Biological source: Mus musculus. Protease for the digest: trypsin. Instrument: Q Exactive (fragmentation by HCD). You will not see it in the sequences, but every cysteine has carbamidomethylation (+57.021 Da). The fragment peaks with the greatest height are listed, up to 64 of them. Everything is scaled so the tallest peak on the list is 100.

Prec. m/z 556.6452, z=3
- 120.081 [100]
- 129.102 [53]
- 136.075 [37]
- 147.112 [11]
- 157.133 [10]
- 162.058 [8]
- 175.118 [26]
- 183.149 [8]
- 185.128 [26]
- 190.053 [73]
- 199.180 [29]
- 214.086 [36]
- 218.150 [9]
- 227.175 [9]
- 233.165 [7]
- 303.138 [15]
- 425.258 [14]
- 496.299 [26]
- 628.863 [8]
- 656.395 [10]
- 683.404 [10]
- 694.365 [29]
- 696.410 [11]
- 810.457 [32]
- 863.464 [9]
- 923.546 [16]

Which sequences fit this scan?
1) (ac)-M(ox)LLSK(gg)INSLAHLR (prob. 99%)

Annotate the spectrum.
y1 (175.118), y3 (425.258), y4 (496.299), y6 (696.410), y7 (810.457), y8 (923.546), y11^2+ (683.404), b1 (190.053), b2 (303.138), a1 (162.058)

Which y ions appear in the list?
y1, y3, y4, y6, y7, y8 and y11.

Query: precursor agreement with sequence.
Calculation gives m/z 556.6469, hence an error of -3.0 ppm.

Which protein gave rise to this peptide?
Serine/threonine-protein kinase pim-1 (Pim1, P06803), residues 1 to 13.